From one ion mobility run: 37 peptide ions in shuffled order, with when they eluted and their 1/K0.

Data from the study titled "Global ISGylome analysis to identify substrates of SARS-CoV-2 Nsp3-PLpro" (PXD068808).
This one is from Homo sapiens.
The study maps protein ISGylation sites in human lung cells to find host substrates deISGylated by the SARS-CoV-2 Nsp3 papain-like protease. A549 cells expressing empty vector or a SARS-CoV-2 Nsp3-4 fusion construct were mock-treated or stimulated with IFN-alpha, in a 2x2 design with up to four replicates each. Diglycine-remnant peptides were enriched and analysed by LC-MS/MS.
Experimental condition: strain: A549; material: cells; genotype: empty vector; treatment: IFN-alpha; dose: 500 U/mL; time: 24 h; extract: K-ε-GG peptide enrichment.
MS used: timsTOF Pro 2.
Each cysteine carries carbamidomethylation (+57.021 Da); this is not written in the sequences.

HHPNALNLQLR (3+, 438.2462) RT 26.6 min; 1/K0 = 0.743
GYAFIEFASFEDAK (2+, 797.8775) RT 46.6 min; 1/K0 = 0.997
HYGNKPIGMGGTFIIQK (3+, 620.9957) RT 31.4 min; 1/K0 = 0.854
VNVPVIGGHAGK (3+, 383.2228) RT 27.4 min; 1/K0 = 0.718
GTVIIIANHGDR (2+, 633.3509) RT 26.2 min; 1/K0 = 0.904
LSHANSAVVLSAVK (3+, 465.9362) RT 28.0 min; 1/K0 = 0.769
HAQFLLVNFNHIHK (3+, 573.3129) RT 33.5 min; 1/K0 = 0.852
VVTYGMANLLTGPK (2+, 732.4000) RT 41.0 min; 1/K0 = 0.988
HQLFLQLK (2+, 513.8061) RT 32.5 min; 1/K0 = 0.822
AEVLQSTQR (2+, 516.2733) RT 19.4 min; 1/K0 = 0.797
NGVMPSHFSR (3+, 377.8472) RT 23.4 min; 1/K0 = 0.721
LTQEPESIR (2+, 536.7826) RT 22.1 min; 1/K0 = 0.816
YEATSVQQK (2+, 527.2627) RT 17.1 min; 1/K0 = 0.812
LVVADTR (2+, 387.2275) RT 21.2 min; 1/K0 = 0.733
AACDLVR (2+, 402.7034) RT 21.3 min; 1/K0 = 0.716
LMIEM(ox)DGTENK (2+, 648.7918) RT 24.9 min; 1/K0 = 0.885
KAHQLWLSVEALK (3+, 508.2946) RT 35.3 min; 1/K0 = 0.803
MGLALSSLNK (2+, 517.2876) RT 34.6 min; 1/K0 = 0.822
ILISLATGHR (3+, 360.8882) RT 31.6 min; 1/K0 = 0.709
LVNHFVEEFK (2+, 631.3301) RT 31.8 min; 1/K0 = 0.909
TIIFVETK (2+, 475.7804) RT 33.4 min; 1/K0 = 0.784
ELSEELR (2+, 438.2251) RT 25.9 min; 1/K0 = 0.775
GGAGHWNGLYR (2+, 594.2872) RT 25.8 min; 1/K0 = 0.861
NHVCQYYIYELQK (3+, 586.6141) RT 32.8 min; 1/K0 = 0.802
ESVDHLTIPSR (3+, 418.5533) RT 28.1 min; 1/K0 = 0.733
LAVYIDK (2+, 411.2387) RT 28.8 min; 1/K0 = 0.725
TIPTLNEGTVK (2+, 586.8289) RT 29.3 min; 1/K0 = 0.852
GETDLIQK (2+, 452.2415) RT 22.8 min; 1/K0 = 0.766
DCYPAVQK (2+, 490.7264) RT 21.1 min; 1/K0 = 0.783
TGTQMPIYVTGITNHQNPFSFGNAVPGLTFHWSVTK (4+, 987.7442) RT 49.3 min; 1/K0 = 1.073
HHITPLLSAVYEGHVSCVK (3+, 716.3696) RT 32.5 min; 1/K0 = 0.950
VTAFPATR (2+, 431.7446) RT 24.7 min; 1/K0 = 0.740
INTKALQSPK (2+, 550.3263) RT 20.4 min; 1/K0 = 0.836
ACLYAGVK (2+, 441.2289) RT 25.2 min; 1/K0 = 0.776
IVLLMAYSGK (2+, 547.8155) RT 39.7 min; 1/K0 = 0.841
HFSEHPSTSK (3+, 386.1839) RT 13.7 min; 1/K0 = 0.713
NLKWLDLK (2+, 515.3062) RT 35.5 min; 1/K0 = 0.824